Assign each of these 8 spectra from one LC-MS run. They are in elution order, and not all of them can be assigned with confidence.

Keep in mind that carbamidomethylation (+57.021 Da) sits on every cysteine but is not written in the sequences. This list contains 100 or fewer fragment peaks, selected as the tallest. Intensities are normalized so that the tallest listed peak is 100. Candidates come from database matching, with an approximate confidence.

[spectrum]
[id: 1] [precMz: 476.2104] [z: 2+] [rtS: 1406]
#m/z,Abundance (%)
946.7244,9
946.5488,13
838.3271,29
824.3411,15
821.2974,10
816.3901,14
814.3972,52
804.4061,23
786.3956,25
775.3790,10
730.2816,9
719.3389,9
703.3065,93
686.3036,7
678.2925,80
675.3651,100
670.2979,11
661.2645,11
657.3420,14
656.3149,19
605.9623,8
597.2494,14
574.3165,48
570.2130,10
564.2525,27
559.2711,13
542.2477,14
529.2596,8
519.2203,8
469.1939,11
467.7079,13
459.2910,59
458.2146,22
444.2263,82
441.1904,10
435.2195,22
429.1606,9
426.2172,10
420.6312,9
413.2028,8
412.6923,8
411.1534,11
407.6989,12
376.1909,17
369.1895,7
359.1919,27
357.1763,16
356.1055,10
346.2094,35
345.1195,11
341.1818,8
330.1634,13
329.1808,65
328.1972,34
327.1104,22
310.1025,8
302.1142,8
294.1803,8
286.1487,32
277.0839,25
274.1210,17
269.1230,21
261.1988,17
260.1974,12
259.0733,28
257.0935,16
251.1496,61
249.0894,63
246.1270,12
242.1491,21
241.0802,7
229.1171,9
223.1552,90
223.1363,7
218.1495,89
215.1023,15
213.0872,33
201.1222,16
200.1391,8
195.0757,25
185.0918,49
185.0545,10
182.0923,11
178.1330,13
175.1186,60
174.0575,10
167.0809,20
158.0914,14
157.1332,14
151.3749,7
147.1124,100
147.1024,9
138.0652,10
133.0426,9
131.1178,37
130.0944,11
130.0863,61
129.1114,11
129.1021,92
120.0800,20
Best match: LCNGMSNR
Match confidence: 90%
Intensity explained: 12% | Order not fixed by the main ion series: G4-M5, S6-N7
Identified fragments: 129.1114 is imm. R, 133.0426 is imm. C(cam), 158.0914 is y1-NH3, 175.1186 is y1, 246.1270 is a2, 274.1210 is b2, 376.1909 is y3, 411.1534 is y7-NH3 2+, 564.2525 is y5, 661.2645 is y6-NH3, 678.2925 is y6, 821.2974 is y7-NH3, 838.3271 is y7

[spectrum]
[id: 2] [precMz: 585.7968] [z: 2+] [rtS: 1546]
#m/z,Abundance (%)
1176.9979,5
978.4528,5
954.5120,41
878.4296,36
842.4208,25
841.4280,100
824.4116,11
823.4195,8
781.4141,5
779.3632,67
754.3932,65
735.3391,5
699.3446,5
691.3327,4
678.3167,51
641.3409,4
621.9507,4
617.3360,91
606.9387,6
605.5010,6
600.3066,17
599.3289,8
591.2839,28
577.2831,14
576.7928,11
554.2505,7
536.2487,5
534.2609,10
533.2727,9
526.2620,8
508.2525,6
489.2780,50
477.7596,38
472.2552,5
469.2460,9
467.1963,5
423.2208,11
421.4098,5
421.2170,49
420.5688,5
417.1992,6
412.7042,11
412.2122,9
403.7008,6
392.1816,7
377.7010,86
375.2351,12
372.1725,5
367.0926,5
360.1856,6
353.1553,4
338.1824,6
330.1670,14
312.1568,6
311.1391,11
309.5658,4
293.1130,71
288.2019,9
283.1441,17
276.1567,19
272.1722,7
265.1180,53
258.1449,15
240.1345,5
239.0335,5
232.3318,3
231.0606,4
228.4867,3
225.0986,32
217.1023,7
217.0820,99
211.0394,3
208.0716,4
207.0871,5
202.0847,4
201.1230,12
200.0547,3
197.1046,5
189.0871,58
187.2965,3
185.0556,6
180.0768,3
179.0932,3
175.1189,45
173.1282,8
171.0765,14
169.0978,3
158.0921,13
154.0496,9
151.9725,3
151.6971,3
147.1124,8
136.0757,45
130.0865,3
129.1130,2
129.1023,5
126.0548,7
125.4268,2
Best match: SELSHQNSLR
Match confidence: 99%
Intensity explained: 58% | Order not fixed by the main ion series: S1-E2
Identified fragments: 129.1130 is imm. R, 158.0921 is y1-NH3, 173.1282 is internal LS-CO, 175.1189 is y1, 189.0871 is a2, 197.1046 is internal SH-CO, 201.1230 is internal LS, 207.0871 is internal SH-H2O, 217.0820 is b2, 225.0986 is internal SH, 288.2019 is y2, 312.1568 is b3-H2O, 330.1670 is b3, 338.1824 is internal LSH, 353.1553 is internal SHQ, 375.2351 is y3, 377.7010 is y6 2+, 412.2122 is y7-H2O 2+, 412.7042 is y7-NH3 2+, 417.1992 is b4, 421.2170 is y7 2+, 467.1963 is internal SHQN, 469.2460 is y8-NH3 2+, 472.2552 is y4-NH3, 477.7596 is y8 2+, 489.2780 is y4, 533.2727 is y9-H2O 2+, 536.2487 is b5-H2O, 576.7928 is prec-H2O 2+, 577.2831 is prec-NH3 2+, 599.3289 is y5-H2O, 600.3066 is y5-NH3, 617.3360 is y5, 754.3932 is y6, 823.4195 is y7-H2O, 841.4280 is y7, 954.5120 is y8

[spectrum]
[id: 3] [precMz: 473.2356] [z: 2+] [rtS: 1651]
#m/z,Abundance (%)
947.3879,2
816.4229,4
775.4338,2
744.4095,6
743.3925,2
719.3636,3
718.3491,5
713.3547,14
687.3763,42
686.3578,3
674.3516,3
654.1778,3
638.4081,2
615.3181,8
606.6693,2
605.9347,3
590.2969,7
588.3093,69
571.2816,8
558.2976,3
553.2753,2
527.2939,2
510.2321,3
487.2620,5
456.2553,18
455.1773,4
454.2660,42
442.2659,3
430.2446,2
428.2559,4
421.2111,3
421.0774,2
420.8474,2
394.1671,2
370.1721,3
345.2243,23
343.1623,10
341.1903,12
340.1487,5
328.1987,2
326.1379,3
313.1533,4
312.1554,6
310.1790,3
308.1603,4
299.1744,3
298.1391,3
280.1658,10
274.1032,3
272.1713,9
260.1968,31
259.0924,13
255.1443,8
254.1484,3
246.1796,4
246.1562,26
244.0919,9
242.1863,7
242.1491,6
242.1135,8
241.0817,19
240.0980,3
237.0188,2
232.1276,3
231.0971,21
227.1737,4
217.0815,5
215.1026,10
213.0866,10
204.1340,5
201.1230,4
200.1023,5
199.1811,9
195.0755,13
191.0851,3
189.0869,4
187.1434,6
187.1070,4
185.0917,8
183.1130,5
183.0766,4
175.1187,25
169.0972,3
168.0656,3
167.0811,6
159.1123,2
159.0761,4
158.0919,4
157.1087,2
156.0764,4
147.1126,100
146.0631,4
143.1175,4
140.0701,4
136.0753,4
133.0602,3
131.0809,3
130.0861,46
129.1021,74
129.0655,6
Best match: EEVDQVAR
Match confidence: 99%
Intensity explained: 31% | Order not fixed by the main ion series: D4-Q5
Identified fragments: 157.1087 is y1-H2O, 158.0919 is y1-NH3, 175.1187 is y1, 231.0971 is a2, 241.0817 is b2-H2O, 246.1562 is y2, 259.0924 is b2, 328.1987 is y3-NH3, 340.1487 is b3-H2O, 343.1623 is internal VDQ, 345.2243 is y3, 455.1773 is b4-H2O, 456.2553 is y4-NH3, 571.2816 is y5-NH3, 588.3093 is y5, 687.3763 is y6, 816.4229 is y7

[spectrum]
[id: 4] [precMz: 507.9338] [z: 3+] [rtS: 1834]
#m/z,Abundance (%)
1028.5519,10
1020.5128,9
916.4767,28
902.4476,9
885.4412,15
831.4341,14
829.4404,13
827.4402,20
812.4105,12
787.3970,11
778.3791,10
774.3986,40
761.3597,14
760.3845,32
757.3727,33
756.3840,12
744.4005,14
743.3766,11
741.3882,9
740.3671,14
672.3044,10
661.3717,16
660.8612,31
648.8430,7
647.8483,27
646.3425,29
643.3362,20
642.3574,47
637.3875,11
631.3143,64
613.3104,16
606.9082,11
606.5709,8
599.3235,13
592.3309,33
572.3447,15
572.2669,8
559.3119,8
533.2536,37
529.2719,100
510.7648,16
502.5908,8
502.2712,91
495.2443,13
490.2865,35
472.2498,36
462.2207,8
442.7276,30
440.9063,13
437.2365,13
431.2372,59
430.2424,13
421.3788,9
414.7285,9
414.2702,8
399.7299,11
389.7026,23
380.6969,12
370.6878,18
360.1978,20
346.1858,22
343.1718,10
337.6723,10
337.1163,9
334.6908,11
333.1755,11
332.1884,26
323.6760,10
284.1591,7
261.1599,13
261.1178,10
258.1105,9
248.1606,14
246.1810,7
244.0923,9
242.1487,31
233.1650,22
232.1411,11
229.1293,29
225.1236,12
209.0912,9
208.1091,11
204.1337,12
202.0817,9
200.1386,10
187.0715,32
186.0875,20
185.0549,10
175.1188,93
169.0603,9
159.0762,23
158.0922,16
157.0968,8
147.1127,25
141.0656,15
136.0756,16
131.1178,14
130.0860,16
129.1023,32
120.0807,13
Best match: SNHRPVSLEAAQGR
Match confidence: 99%
Intensity explained: 36% | Order not fixed by the main ion series: S1-N2, P5-V6
Identified fragments: 158.0922 is y1-NH3, 175.1188 is y1, 185.0549 is b2-NH3, 202.0817 is b2, 232.1411 is y2, 284.1591 is internal PVS, 337.6723 is b6-NH3 2+, 343.1718 is y3-NH3, 346.1858 is b6 2+, 360.1978 is y3, 380.6969 is b7-H2O 2+, 389.7026 is b7 2+, 431.2372 is y4, 437.2365 is b8-H2O 2+, 440.9063 is y12 3+, 490.2865 is internal HRPV, 495.2443 is b4, 502.2712 is y5, 510.7648 is b9 2+, 592.3309 is y11 2+, 613.3104 is y6-H2O, 631.3143 is y6, 660.8612 is y12 2+, 744.4005 is y7, 760.3845 is b7-H2O, 761.3597 is b7-NH3, 831.4341 is y8, 1020.5128 is b9

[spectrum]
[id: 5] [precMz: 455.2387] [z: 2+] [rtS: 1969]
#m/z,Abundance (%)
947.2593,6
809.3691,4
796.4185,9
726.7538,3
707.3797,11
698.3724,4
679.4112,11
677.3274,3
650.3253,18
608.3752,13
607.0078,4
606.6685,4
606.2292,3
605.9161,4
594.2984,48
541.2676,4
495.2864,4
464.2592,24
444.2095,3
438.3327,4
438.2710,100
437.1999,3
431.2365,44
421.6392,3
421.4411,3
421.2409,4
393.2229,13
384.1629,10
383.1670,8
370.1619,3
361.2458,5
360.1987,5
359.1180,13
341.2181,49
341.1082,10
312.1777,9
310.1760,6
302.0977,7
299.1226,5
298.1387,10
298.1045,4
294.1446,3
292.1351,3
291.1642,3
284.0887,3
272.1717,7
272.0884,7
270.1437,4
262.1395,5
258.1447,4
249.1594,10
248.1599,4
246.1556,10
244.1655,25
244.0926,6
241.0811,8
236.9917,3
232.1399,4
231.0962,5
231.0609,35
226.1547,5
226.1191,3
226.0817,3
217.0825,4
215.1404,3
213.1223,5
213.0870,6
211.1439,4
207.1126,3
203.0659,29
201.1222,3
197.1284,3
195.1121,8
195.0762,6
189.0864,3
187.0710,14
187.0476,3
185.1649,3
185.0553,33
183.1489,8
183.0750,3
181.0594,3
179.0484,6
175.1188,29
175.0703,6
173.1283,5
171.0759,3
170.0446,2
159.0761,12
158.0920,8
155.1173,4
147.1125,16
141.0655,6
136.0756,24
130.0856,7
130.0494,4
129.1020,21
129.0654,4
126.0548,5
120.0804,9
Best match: DDAGLPPPK
Match confidence: 99%
Intensity explained: 36% | Order not fixed by the main ion series: none
Identified fragments: 129.1020 is y1-H2O, 130.0856 is y1-NH3, 147.1125 is y1, 203.0659 is a2, 226.1547 is y2-H2O, 231.0609 is b2, 244.0926 is internal DAG, 244.1655 is y2, 284.0887 is b3-H2O, 302.0977 is b3, 341.1082 is b4-H2O, 341.2181 is y3, 359.1180 is b4, 421.2409 is y4-NH3, 438.2710 is y4, 608.3752 is y6, 679.4112 is y7

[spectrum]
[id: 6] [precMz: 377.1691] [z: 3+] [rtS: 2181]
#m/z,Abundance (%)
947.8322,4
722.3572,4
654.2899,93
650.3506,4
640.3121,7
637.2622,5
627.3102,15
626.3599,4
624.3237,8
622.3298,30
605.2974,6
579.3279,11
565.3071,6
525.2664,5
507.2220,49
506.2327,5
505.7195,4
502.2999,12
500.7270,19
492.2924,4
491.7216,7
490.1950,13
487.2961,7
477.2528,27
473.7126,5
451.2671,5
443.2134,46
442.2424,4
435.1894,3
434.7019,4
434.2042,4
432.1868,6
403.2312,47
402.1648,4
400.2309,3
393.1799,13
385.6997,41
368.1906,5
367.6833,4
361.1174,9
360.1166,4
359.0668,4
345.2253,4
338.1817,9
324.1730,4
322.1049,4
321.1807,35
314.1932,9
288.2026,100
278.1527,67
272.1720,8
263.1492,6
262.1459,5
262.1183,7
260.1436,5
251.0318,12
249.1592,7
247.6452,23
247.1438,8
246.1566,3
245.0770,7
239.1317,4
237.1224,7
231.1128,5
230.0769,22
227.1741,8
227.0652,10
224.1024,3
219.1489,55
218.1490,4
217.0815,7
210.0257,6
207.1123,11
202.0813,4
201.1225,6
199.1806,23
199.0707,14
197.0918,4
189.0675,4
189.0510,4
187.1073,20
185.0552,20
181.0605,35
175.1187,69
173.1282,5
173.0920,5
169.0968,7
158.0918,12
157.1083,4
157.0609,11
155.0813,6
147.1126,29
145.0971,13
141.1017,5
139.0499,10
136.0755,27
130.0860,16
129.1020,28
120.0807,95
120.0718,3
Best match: EDDEFYRR
Match confidence: 99%
Intensity explained: 30% | Order not fixed by the main ion series: Y6-R7
Identified fragments: 120.0807 is imm. F, 136.0755 is imm. Y, 157.1083 is y1-H2O, 158.0918 is y1-NH3, 175.1187 is y1, 217.0815 is a2, 227.0652 is b2-H2O, 239.1317 is y3-NH3 2+, 245.0770 is b2, 247.6452 is y3 2+, 314.1932 is y2-NH3, 321.1807 is y4 2+, 385.6997 is y5 2+, 434.2042 is y6-H2O 2+, 434.7019 is y6-NH3 2+, 443.2134 is y6 2+, 477.2528 is y3-NH3, 491.7216 is y7-H2O 2+, 500.7270 is y7 2+, 624.3237 is y4-NH3

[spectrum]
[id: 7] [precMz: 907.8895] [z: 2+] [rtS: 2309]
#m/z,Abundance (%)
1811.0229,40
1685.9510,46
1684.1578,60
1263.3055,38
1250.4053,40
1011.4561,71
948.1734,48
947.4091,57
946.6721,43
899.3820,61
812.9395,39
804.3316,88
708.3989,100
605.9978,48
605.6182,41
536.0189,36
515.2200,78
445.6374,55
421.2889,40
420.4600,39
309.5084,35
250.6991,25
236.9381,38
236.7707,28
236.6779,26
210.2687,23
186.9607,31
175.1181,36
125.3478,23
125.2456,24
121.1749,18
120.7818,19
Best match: AGDRDPLGNDCPEQDR
Match confidence: 60%
Identified fragments: 175.1181 is y1, 515.2200 is b5, 804.3316 is y6, 899.3820 is prec-NH3 2+, 1011.4561 is b10

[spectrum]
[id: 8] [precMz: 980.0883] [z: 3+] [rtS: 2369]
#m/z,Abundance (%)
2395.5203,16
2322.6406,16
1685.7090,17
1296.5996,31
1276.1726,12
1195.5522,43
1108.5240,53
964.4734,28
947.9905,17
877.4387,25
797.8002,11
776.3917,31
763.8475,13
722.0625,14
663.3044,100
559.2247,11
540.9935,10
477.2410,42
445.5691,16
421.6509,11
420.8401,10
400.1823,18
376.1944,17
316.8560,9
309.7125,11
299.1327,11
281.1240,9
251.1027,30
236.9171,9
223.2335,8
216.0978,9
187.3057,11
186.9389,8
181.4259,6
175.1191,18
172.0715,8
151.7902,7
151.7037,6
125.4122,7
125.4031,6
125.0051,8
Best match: DYPSNTTSSTSNSGNETSGSSTIGETSNR
Match confidence: 90%
Intensity explained: 64% | Order not fixed by the main ion series: D1-E16, G19-S20, G24-E25, S27-N28
Identified fragments: 172.0715 is internal GN, 175.1191 is y1, 216.0978 is internal NT, 251.1027 is a2, 281.1240 is internal PSN-H2O, 299.1327 is internal PSN, 376.1944 is y3, 400.1823 is internal PSNT, 477.2410 is y4, 663.3044 is y6, 776.3917 is y7, 877.4387 is y8, 964.4734 is y9, 1108.5240 is y11, 1195.5522 is y12, 1296.5996 is y13

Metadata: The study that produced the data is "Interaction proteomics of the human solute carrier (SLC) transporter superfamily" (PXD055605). The biological source of the sample is Homo sapiens. Experimental condition: strain: HEK 293 Jump In T-REx; material: cells; genotype: overexpression of strep-HA-tagged SLC15A3; treatment: doxycycline induction; dose: 1 µg/mL doxycycline; time: 24 h induction; medium: high-glucose DMEM with 10% FBS; extract: StrepTactin affinity purification. Cleaved with trypsin. The instrument was Q Exactive, and the fragmentation method was HCD.